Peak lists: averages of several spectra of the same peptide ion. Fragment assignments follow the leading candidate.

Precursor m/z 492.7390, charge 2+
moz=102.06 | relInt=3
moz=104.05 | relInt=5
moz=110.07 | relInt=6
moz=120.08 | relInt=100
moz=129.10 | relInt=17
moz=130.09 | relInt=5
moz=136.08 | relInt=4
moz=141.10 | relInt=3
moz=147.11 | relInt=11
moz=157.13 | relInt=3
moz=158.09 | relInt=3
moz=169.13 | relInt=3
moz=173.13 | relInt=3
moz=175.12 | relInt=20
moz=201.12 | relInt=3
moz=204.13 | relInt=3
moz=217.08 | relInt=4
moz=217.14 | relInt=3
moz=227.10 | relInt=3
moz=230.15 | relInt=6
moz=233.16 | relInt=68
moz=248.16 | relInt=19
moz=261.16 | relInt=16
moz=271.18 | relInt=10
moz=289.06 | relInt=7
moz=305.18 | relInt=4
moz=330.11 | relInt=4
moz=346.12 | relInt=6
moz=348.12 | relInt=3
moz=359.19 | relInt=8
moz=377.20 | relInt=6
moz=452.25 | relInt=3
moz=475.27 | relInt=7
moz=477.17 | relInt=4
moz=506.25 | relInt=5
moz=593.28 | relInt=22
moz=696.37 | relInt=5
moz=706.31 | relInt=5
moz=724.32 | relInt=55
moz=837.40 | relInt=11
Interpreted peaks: y1 (147.11), y2 (248.16), y3 (377.20), y4 (506.25), y5 (593.28), y6 (724.32), y7 (837.40), b2 (261.16), y1-H2O (129.10), y1-NH3 (130.09), y2-H2O (230.15), y3-H2O (359.19), y6-H2O (706.31), a2 (233.16), int(SE) (217.08), int(MSE-H2O) (330.11), int(SEE) (346.12), int(MSE) (348.12), int(MSEE) (477.17), Imm-E (102.06), Imm-M (104.05), Imm-F (120.08)
Rank 1: FLMSEETK
Assignment confidence: very strong
Share of listed intensity explained: 80% | Bonds covered: 7 of 7 | Stretches of unproven order: none

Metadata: Sample from Escherichia coli. Fragment ions were generated by HCD.